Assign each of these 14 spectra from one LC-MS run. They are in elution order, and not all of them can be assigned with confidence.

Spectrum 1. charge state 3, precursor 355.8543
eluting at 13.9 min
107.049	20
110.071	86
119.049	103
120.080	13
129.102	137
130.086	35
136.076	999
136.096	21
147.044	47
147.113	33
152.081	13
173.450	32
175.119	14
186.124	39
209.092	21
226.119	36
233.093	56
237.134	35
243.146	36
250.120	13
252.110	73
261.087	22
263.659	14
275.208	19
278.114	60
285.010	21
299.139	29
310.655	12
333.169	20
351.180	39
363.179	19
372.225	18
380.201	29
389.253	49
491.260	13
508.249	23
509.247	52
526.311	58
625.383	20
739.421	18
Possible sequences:
1) YYNVHNKK (prob. 98%)
Calculated mass: 1064.5403 Da; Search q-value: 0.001; Taxon: Fusobacterium nucleatum; Order not shown by the fragments: none
Marked peaks:
107.049	20 "n/a"
110.071	86 "imm(H)"
119.049	103 "n/a"
120.080	13 "n/a"
129.102	137 "y1-H2O"
130.086	35 "y1-NH3"
136.076	999 "imm(Y)"
136.096	21 "n/a"
147.044	47 "n/a"
147.113	33 "y1"
152.081	13 "n/a"
173.450	32 "n/a"
175.119	14 "n/a"
186.124	39 "n/a"
209.092	21 "n/a"
226.119	36 "n/a"
233.093	56 "n/a"
237.134	35 "int VH"
243.146	36 "int NK"
250.120	13 "int YN-CO"
252.110	73 "int HN"
261.087	22 "n/a"
263.659	14 "y4++"
275.208	19 "y2"
278.114	60 "int YN"
285.010	21 "n/a"
299.139	29 "a2"
310.655	12 "n/a"
333.169	20 "n/a"
351.180	39 "int NVH"
363.179	19 "n/a"
372.225	18 "y3-NH3"
380.201	29 "n/a"
389.253	49 "y3"
491.260	13 "n/a"
508.249	23 "n/a"
509.247	52 "n/a"
526.311	58 "y4"
625.383	20 "y5"
739.421	18 "y6"

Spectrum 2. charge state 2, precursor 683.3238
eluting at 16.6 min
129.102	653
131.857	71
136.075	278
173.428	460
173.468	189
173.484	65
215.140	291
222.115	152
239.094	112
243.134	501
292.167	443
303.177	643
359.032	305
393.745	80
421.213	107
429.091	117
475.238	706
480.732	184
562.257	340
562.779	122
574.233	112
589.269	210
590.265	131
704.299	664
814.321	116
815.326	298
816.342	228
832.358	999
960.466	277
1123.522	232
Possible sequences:
1) LEYKQN[Deamidated]NGDAGR (prob. 65%)
2) LEYKQNN[Deamidated]GDAGR (prob. 30%)
Too few site-determining ions to place the modification firmly.
Taxon: Fusobacterium nucleatum
Marked peaks, taking the likeliest candidate:
129.102	653 "n/a"
131.857	71 "n/a"
136.075	278 "imm(Y)"
173.428	460 "n/a"
173.468	189 "n/a"
173.484	65 "n/a"
215.140	291 "a2"
222.115	152 "n/a"
239.094	112 "n/a"
243.134	501 "b2"
292.167	443 "int YK"
303.177	643 "y3"
359.032	305 "n/a"
393.745	80 "n/a"
421.213	107 "n/a"
429.091	117 "n/a"
475.238	706 "n/a"
480.732	184 "y9++"
562.257	340 "y10++"
562.779	122 "n/a"
574.233	112 "n/a"
589.269	210 "y6"
590.265	131 "n/a"
704.299	664 "y7"
814.321	116 "n/a"
815.326	298 "y8-NH3"
816.342	228 "n/a"
832.358	999 "y8"
960.466	277 "y9"
1123.522	232 "y10"

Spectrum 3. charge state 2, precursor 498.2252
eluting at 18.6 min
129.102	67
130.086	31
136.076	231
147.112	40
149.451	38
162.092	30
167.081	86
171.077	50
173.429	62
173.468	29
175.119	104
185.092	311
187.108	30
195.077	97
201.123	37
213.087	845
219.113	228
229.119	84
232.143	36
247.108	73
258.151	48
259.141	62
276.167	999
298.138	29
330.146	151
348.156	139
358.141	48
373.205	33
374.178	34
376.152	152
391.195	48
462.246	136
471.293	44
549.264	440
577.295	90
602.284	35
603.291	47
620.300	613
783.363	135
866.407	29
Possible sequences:
1) [Delta:H(2)C(2)]-EGYASADTR (prob. 80%)
2) another sequence or form (prob. 20%)
Marked peaks:
129.102	67 "n/a"
130.086	31 "n/a"
136.076	231 "imm(Y)"
147.112	40 "n/a"
149.451	38 "n/a"
162.092	30 "n/a"
167.081	86 "n/a"
171.077	50 "n/a"
173.429	62 "n/a"
173.468	29 "n/a"
175.119	104 "y1"
185.092	311 "a2"
187.108	30 "n/a"
195.077	97 "b2-H2O"
201.123	37 "n/a"
213.087	845 "b2"
219.113	228 "n/a"
229.119	84 "n/a"
232.143	36 "n/a"
247.108	73 "n/a"
258.151	48 "n/a"
259.141	62 "y2-NH3"
276.167	999 "y2"
298.138	29 "n/a"
330.146	151 "n/a"
348.156	139 "a3"
358.141	48 "b3-H2O"
373.205	33 "n/a"
374.178	34 "n/a"
376.152	152 "b3"
391.195	48 "y3"
462.246	136 "n/a"
471.293	44 "n/a"
549.264	440 "y5"
577.295	90 "n/a"
602.284	35 "n/a"
603.291	47 "n/a"
620.300	613 "y6"
783.363	135 "y7"
866.407	29 "n/a"

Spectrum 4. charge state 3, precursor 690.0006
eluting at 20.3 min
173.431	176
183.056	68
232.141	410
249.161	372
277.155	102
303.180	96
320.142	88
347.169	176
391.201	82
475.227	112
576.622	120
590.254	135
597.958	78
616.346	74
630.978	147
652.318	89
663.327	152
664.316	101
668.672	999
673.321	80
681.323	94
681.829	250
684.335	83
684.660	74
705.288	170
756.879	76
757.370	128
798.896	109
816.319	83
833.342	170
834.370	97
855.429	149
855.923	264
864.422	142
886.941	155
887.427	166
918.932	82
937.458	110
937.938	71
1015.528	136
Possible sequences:
1) LYNM[Oxidation]SVEEREQLGRN[Deamidated]GR (prob. 50%)
2) another sequence or form (prob. 50%)
Marked peaks:
173.431	176 "n/a"
183.056	68 "n/a"
232.141	410 "y2"
249.161	372 "a2"
277.155	102 "b2"
303.180	96 "n/a"
320.142	88 "n/a"
347.169	176 "y3"
391.201	82 "b3"
475.227	112 "n/a"
576.622	120 "n/a"
590.254	135 "n/a"
597.958	78 "y15+++"
616.346	74 "n/a"
630.978	147 "n/a"
652.318	89 "n/a"
663.327	152 "n/a"
664.316	101 "y11-NH3++"
668.672	999 "prec-CH4SO+++"
673.321	80 "n/a"
681.323	94 "n/a"
681.829	250 "n/a"
684.335	83 "prec-NH3+++"
684.660	74 "n/a"
705.288	170 "n/a"
756.879	76 "y13-H2O++"
757.370	128 "y13-NH3++"
798.896	109 "n/a"
816.319	83 "n/a"
833.342	170 "n/a"
834.370	97 "n/a"
855.429	149 "n/a"
855.923	264 "n/a"
864.422	142 "n/a"
886.941	155 "n/a"
887.427	166 "y15-H2O++"
918.932	82 "b15++"
937.458	110 "n/a"
937.938	71 "n/a"
1015.528	136 "n/a"

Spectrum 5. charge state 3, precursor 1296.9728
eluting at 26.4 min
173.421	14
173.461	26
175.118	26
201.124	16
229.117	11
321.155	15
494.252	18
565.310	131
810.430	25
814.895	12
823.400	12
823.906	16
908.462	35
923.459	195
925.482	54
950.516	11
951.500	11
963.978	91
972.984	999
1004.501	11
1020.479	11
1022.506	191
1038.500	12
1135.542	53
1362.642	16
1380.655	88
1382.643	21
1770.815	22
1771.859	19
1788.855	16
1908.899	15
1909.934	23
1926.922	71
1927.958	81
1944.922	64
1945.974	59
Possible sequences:
1) IIKDIQYQYAETSNSC[Carbamidomethyl]TYSVMIIYDTWAEKVR (prob. 35%)
2) another sequence or form (prob. 65%)
Marked peaks:
173.421	14 "n/a"
173.461	26 "n/a"
175.118	26 "y1"
201.124	16 "n/a"
229.117	11 "n/a"
321.155	15 "n/a"
494.252	18 "y8-NH3++"
565.310	131 "n/a"
810.430	25 "n/a"
814.895	12 "n/a"
823.400	12 "n/a"
823.906	16 "n/a"
908.462	35 "n/a"
923.459	195 "n/a"
925.482	54 "n/a"
950.516	11 "n/a"
951.500	11 "n/a"
963.978	91 "n/a"
972.984	999 "n/a"
1004.501	11 "y8"
1020.479	11 "n/a"
1022.506	191 "n/a"
1038.500	12 "n/a"
1135.542	53 "n/a"
1362.642	16 "y23++"
1380.655	88 "n/a"
1382.643	21 "n/a"
1770.815	22 "n/a"
1771.859	19 "n/a"
1788.855	16 "n/a"
1908.899	15 "n/a"
1909.934	23 "n/a"
1926.922	71 "n/a"
1927.958	81 "n/a"
1944.922	64 "n/a"
1945.974	59 "n/a"

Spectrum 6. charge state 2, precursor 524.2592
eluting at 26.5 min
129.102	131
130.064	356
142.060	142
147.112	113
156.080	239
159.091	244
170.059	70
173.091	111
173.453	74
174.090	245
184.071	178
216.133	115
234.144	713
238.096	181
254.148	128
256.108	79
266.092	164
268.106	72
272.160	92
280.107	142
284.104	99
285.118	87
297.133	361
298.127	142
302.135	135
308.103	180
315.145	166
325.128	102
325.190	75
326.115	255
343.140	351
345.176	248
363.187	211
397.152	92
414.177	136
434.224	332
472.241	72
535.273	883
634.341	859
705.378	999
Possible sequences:
1) [Acetyl]-NWAVTAESK (prob. 45%)
2) another sequence or form (prob. 55%)
Marked peaks:
129.102	131 "y1-H2O"
130.064	356 "n/a"
142.060	142 "n/a"
147.112	113 "y1"
156.080	239 "n/a"
159.091	244 "imm(W)"
170.059	70 "n/a"
173.091	111 "int TA"
173.453	74 "n/a"
174.090	245 "n/a"
184.071	178 "n/a"
216.133	115 "y2-H2O"
234.144	713 "y2"
238.096	181 "n/a"
254.148	128 "int AVT-H2O"
256.108	79 "n/a"
266.092	164 "n/a"
268.106	72 "n/a"
272.160	92 "int AVT"
280.107	142 "n/a"
284.104	99 "n/a"
285.118	87 "n/a"
297.133	361 "n/a"
298.127	142 "n/a"
302.135	135 "int TAE"
308.103	180 "n/a"
315.145	166 "a2"
325.128	102 "b2-H2O"
325.190	75 "n/a"
326.115	255 "b2-NH3"
343.140	351 "b2"
345.176	248 "y3-H2O"
363.187	211 "y3"
397.152	92 "b3-NH3"
414.177	136 "b3"
434.224	332 "y4"
472.241	72 "n/a"
535.273	883 "y5"
634.341	859 "y6"
705.378	999 "y7"

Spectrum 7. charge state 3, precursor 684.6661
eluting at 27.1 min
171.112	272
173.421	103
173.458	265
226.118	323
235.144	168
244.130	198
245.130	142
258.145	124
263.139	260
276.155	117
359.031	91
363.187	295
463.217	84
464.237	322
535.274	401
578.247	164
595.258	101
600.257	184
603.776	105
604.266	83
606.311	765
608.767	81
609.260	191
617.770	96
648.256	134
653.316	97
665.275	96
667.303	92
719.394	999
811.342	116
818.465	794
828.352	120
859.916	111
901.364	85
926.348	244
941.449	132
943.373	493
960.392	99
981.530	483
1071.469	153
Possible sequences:
1) [Acetyl]-KYEDSYDKYVLAATSEK (prob. 90%)
Calculated mass: 2050.9735 Da; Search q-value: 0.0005; Taxon: Fusobacterium nucleatum; Order not shown by the fragments: E16-K17
Marked peaks:
171.112	272 "b1"
173.421	103 "n/a"
173.458	265 "n/a"
226.118	323 "n/a"
235.144	168 "int YV-CO"
244.130	198 "int DK"
245.130	142 "n/a"
258.145	124 "y2-H2O"
263.139	260 "int YV"
276.155	117 "y2"
359.031	91 "n/a"
363.187	295 "y3"
463.217	84 "b3"
464.237	322 "y4"
535.274	401 "y5"
578.247	164 "b4"
595.258	101 "n/a"
600.257	184 "n/a"
603.776	105 "n/a"
604.266	83 "n/a"
606.311	765 "y6"
608.767	81 "b9-H2O++"
609.260	191 "b9-NH3++"
617.770	96 "b9++"
648.256	134 "b5-NH3"
653.316	97 "n/a"
665.275	96 "b5"
667.303	92 "b10++"
719.394	999 "y7"
811.342	116 "n/a"
818.465	794 "y8"
828.352	120 "b6"
859.916	111 "y15++"
901.364	85 "n/a"
926.348	244 "b7-NH3"
941.449	132 "y16++"
943.373	493 "b7"
960.392	99 "n/a"
981.530	483 "y9"
1071.469	153 "b8"

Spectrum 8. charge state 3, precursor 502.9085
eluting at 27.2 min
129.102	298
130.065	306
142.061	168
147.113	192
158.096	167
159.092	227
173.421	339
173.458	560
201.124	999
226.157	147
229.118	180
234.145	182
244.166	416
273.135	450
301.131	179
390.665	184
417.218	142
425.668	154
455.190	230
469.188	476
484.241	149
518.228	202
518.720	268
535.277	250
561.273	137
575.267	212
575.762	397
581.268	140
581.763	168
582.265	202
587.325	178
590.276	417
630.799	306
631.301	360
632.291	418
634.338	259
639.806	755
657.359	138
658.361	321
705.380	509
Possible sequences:
1) DLVNEQAEVLNPK and a calcium ion in place of two protons (+37.947 Da), position not fixed by the fragments (prob. 25%)
2) another sequence or form (prob. 75%)
Marked peaks:
129.102	298 "y1-H2O"
130.065	306 "n/a"
142.061	168 "n/a"
147.113	192 "y1"
158.096	167 "n/a"
159.092	227 "n/a"
173.421	339 "n/a"
173.458	560 "n/a"
201.124	999 "a2"
226.157	147 "y2-H2O"
229.118	180 "b2"
234.145	182 "n/a"
244.166	416 "y2"
273.135	450 "n/a"
301.131	179 "n/a"
390.665	184 "n/a"
417.218	142 "n/a"
425.668	154 "n/a"
455.190	230 "n/a"
469.188	476 "n/a"
484.241	149 "n/a"
518.228	202 "n/a"
518.720	268 "n/a"
535.277	250 "n/a"
561.273	137 "n/a"
575.267	212 "n/a"
575.762	397 "n/a"
581.268	140 "y10-H2O++"
581.763	168 "y10-NH3++"
582.265	202 "y10-NH3++ M+1"
587.325	178 "n/a"
590.276	417 "y10++"
630.799	306 "y11-H2O++"
631.301	360 "y11-H2O++ M+1"
632.291	418 "n/a"
634.338	259 "n/a"
639.806	755 "y11++"
657.359	138 "n/a"
658.361	321 "n/a"
705.380	509 "n/a"

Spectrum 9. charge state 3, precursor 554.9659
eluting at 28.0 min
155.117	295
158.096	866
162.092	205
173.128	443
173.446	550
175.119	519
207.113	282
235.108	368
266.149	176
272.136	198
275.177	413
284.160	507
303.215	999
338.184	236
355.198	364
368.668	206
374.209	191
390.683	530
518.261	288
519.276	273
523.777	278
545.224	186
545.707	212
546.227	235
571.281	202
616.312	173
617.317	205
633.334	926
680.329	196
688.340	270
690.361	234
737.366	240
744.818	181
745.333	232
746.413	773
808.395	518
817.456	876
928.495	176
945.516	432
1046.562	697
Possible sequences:
1) [Acetyl]-LQAYVTQAINTDKR (prob. 85%)
2) another sequence or form (prob. 15%)
Calculated mass: 1661.8737 Da; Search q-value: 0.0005; Taxon: Fusobacterium nucleatum; Order not shown by the fragments: L1-Q2, N10-D12
Marked peaks:
155.117	295 "n/a"
158.096	866 "n/a"
162.092	205 "n/a"
173.128	443 "n/a"
173.446	550 "n/a"
175.119	519 "y1"
207.113	282 "int AY-CO"
235.108	368 "int AY"
266.149	176 "b2-H2O"
272.136	198 "n/a"
275.177	413 "n/a"
284.160	507 "b2"
303.215	999 "y2"
338.184	236 "n/a"
355.198	364 "b3"
368.668	206 "n/a"
374.209	191 "n/a"
390.683	530 "n/a"
518.261	288 "b4"
519.276	273 "n/a"
523.777	278 "y9++"
545.224	186 "n/a"
545.707	212 "n/a"
546.227	235 "n/a"
571.281	202 "n/a"
616.312	173 "y5-NH3"
617.317	205 "n/a"
633.334	926 "y5"
680.329	196 "n/a"
688.340	270 "n/a"
690.361	234 "y12++"
737.366	240 "n/a"
744.818	181 "n/a"
745.333	232 "n/a"
746.413	773 "y6"
808.395	518 "n/a"
817.456	876 "y7"
928.495	176 "y8-NH3"
945.516	432 "y8"
1046.562	697 "y9"

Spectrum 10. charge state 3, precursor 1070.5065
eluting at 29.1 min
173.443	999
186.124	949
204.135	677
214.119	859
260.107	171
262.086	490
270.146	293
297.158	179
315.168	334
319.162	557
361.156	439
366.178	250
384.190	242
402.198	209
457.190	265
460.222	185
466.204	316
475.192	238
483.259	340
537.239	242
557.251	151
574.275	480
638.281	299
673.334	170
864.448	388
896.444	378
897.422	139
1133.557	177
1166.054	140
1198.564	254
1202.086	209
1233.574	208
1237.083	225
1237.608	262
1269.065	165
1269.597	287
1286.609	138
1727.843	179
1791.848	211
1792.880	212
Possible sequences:
1) NVTC[Carbamidomethyl]VVAAC[Carbamidomethyl]ENSIGPNAYRPGDILTAM[Oxidation]N[Deamidated]GK (prob. 90%)
Calculated mass: 3208.4951 Da; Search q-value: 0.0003; Taxon: Fusobacterium nucleatum; Order not shown by the fragments: N1-V2, A8-I13, G14-R19, P20-D22, G29-K30
Marked peaks:
173.443	999 "n/a"
186.124	949 "a2"
204.135	677 "y2"
214.119	859 "b2"
260.107	171 "int C[Carbamidomethyl]V"
262.086	490 "int TC[Carbamidomethyl]"
270.146	293 "n/a"
297.158	179 "b3-H2O"
315.168	334 "b3"
319.162	557 "y3"
361.156	439 "int VTC[Carbamidomethyl]"
366.178	250 "n/a"
384.190	242 "n/a"
402.198	209 "y4-CH4SO"
457.190	265 "b4-H2O"
460.222	185 "int VTC[Carbamidomethyl]V"
466.204	316 "y4"
475.192	238 "b4"
483.259	340 "n/a"
537.239	242 "y5"
557.251	151 "n/a"
574.275	480 "b5"
638.281	299 "y6"
673.334	170 "b6"
864.448	388 "y8"
896.444	378 "y17++"
897.422	139 "n/a"
1133.557	177 "y11"
1166.054	140 "n/a"
1198.564	254 "n/a"
1202.086	209 "n/a"
1233.574	208 "y23++"
1237.083	225 "n/a"
1237.608	262 "n/a"
1269.065	165 "n/a"
1269.597	287 "n/a"
1286.609	138 "b24++"
1727.843	179 "n/a"
1791.848	211 "y17"
1792.880	212 "n/a"

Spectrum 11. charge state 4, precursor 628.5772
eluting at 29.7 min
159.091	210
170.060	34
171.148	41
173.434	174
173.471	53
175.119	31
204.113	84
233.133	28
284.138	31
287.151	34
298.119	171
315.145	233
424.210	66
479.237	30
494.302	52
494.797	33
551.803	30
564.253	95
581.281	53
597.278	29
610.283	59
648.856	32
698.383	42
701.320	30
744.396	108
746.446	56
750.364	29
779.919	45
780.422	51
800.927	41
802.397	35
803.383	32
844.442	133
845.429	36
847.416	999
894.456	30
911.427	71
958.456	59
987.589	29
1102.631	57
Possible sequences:
1) KEDPASPWLGDNVN[Deamidated]AGRLQTLTK (prob. 55%)
2) another sequence or form (prob. 45%)
Marked peaks:
159.091	210 "imm(W)"
170.060	34 "n/a"
171.148	41 "n/a"
173.434	174 "n/a"
173.471	53 "n/a"
175.119	31 "n/a"
204.113	84 "n/a"
233.133	28 "n/a"
284.138	31 "n/a"
287.151	34 "n/a"
298.119	171 "n/a"
315.145	233 "n/a"
424.210	66 "n/a"
479.237	30 "n/a"
494.302	52 "y9++"
494.797	33 "n/a"
551.803	30 "n/a"
564.253	95 "n/a"
581.281	53 "n/a"
597.278	29 "n/a"
610.283	59 "b6-H2O"
648.856	32 "n/a"
698.383	42 "n/a"
701.320	30 "n/a"
744.396	108 "y14++"
746.446	56 "n/a"
750.364	29 "n/a"
779.919	45 "n/a"
780.422	51 "n/a"
800.927	41 "y15++"
802.397	35 "n/a"
803.383	32 "n/a"
844.442	133 "n/a"
845.429	36 "n/a"
847.416	999 "n/a"
894.456	30 "n/a"
911.427	71 "b8"
958.456	59 "n/a"
987.589	29 "y9"
1102.631	57 "y10"

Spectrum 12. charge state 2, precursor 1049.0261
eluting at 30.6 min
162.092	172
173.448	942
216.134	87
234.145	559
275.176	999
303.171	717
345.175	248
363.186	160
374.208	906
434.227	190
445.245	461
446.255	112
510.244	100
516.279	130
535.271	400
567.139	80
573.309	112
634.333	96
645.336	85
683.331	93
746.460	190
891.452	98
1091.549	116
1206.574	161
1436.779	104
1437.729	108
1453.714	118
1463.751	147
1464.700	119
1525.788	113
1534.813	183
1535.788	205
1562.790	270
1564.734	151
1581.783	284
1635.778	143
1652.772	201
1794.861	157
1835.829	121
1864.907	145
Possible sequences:
1) [Delta:H(2)C(2)]-LYAAAGAEYRNWAVTAESK (prob. 90%)
Calculated mass: 2096.0327 Da; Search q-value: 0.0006; Taxon: Fusobacterium nucleatum; Order not shown by the fragments: L1-Y2, E8-N11, W12-A13, S18-K19
Marked peaks:
162.092	172 "n/a"
173.448	942 "n/a"
216.134	87 "y2-H2O"
234.145	559 "y2"
275.176	999 "a2"
303.171	717 "b2"
345.175	248 "y3-H2O"
363.186	160 "y3"
374.208	906 "b3"
434.227	190 "y4"
445.245	461 "b4"
446.255	112 "n/a"
510.244	100 "n/a"
516.279	130 "b5"
535.271	400 "y5"
567.139	80 "n/a"
573.309	112 "b6"
634.333	96 "y6"
645.336	85 "n/a"
683.331	93 "n/a"
746.460	190 "n/a"
891.452	98 "y8"
1091.549	116 "n/a"
1206.574	161 "b11"
1436.779	104 "n/a"
1437.729	108 "n/a"
1453.714	118 "y12"
1463.751	147 "n/a"
1464.700	119 "n/a"
1525.788	113 "n/a"
1534.813	183 "n/a"
1535.788	205 "n/a"
1562.790	270 "b14"
1564.734	151 "y14-NH3"
1581.783	284 "y14"
1635.778	143 "y15-NH3"
1652.772	201 "y15"
1794.861	157 "y17"
1835.829	121 "n/a"
1864.907	145 "n/a"

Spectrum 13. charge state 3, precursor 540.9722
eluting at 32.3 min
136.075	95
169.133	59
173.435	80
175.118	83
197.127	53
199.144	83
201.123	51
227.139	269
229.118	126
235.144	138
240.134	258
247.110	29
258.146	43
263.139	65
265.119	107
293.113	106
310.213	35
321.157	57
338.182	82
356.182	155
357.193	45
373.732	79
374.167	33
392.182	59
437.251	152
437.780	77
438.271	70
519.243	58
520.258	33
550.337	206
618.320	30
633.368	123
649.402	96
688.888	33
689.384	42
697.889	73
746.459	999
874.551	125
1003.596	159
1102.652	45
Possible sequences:
1) [Formyl]-VVEYVEKPVIVYR (prob. 85%)
2) another sequence or form (prob. 15%)
Calculated mass: 1619.8923 Da; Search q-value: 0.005; Taxon: Fusobacterium nucleatum; Order not shown by the fragments: V1-V2
Marked peaks:
136.075	95 "imm(Y)"
169.133	59 "int PV-CO"
173.435	80 "n/a"
175.118	83 "y1"
197.127	53 "int PV"
199.144	83 "a2"
201.123	51 "int VE-CO"
227.139	269 "b2"
229.118	126 "int VE"
235.144	138 "int YV-CO"
240.134	258 "int EK-H2O"
247.110	29 "n/a"
258.146	43 "int EK"
263.139	65 "int YV"
265.119	107 "int EY-CO"
293.113	106 "int EY"
310.213	35 "int PVI"
321.157	57 "y2-NH3"
338.182	82 "y2"
356.182	155 "b3"
357.193	45 "n/a"
373.732	79 "y6++"
374.167	33 "n/a"
392.182	59 "int VEY"
437.251	152 "y3"
437.780	77 "y7++"
438.271	70 "n/a"
519.243	58 "b4"
520.258	33 "n/a"
550.337	206 "y4"
618.320	30 "b5"
633.368	123 "y10++"
649.402	96 "y5"
688.888	33 "y11-H2O++"
689.384	42 "y11-NH3++"
697.889	73 "y11++"
746.459	999 "y6"
874.551	125 "y7"
1003.596	159 "y8"
1102.652	45 "y9"

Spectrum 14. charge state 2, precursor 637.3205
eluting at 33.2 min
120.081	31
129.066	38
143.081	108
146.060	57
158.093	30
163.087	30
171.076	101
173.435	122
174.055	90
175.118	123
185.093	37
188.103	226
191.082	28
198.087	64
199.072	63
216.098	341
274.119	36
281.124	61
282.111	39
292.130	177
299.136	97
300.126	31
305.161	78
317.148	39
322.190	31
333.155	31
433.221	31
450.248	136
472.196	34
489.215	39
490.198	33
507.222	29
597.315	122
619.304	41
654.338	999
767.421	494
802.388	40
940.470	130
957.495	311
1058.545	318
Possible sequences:
1) NTTW[Trp->Kynurenin]IGFGAFR (prob. 90%)
Calculated mass: 1272.6251 Da; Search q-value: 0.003; Taxon: Fusobacterium nucleatum; Order not shown by the fragments: N1-T2, G8-A9
Marked peaks:
120.081	31 "imm(F)"
129.066	38 "int GA"
143.081	108 "n/a"
146.060	57 "n/a"
158.093	30 "y1-NH3"
163.087	30 "n/a"
171.076	101 "n/a"
173.435	122 "n/a"
174.055	90 "n/a"
175.118	123 "y1"
185.093	37 "n/a"
188.103	226 "a2"
191.082	28 "n/a"
198.087	64 "b2-H2O"
199.072	63 "b2-NH3"
216.098	341 "b2"
274.119	36 "int TW[Trp->Kynurenin]-H2O"
281.124	61 "n/a"
282.111	39 "n/a"
292.130	177 "int TW[Trp->Kynurenin]"
299.136	97 "b3-H2O"
300.126	31 "n/a"
305.161	78 "y2-NH3"
317.148	39 "b3"
322.190	31 "y2"
333.155	31 "int GFGA"
433.221	31 "y4-NH3"
450.248	136 "y4"
472.196	34 "n/a"
489.215	39 "b4-H2O"
490.198	33 "b4-NH3"
507.222	29 "b4"
597.315	122 "y5"
619.304	41 "n/a"
654.338	999 "y6"
767.421	494 "y7"
802.388	40 "n/a"
940.470	130 "y8-NH3"
957.495	311 "y8"
1058.545	318 "y9"

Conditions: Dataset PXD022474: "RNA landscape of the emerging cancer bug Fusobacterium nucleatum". Taxonomy: Fusobacterium nucleatum subsp. nucleatum ATCC 23726. Sample conditions: strain: ATCC 23726. Peptides were generated by digestion with trypsin. Mass spectrometer: Orbitrap Fusion. Fragmentation method: HCD.